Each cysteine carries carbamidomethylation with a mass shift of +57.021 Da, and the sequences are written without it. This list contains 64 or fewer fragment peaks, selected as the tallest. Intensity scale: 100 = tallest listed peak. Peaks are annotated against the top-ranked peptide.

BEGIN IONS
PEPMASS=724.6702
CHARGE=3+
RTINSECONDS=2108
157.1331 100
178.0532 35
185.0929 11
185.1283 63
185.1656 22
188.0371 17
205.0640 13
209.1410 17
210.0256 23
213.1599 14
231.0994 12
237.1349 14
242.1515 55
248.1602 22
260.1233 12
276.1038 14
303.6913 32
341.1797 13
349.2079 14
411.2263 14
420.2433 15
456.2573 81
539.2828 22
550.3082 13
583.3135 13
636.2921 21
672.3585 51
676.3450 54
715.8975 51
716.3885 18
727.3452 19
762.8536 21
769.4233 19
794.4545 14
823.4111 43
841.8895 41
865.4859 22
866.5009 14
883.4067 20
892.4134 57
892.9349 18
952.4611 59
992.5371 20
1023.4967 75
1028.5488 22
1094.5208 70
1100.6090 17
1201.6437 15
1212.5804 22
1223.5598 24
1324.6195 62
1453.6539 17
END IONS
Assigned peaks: 411.2263 y3, 539.2828 y4, 676.3450 y5, 823.4111 y6, 952.4611 y7, 1023.4967 y8, 1094.5208 y9, 1223.5598 y10, 1324.6195 y11, 1453.6539 y12, 727.3452 y12++, 762.8536 y13++, 841.8895 y15++, 892.4134 y16++, 185.1283 b2, 242.1515 b3, 883.4067 y16-H2O++, 157.1331 a2, 205.0640 int(GM(+15.99)), 231.0994 int(ET), 260.1233 int(TGT), 276.1038 int(AGM(+15.99))
Interpretation: LAGM(+15.99)TGTAETEAAEFHQTYK (99%)
Molecular formula: C93H142N24O34S
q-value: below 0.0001
Source protein: Protein translocase subunit SecA (secA, A0A9R0UD92)
Precursor neutral mass: 2170.989 Da

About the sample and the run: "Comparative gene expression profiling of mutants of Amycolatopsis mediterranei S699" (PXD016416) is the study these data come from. Biological source: Amycolatopsis mediterranei S699. Sample details: material: cells. The digest was prepared with trypsin. Run on Q Exactive.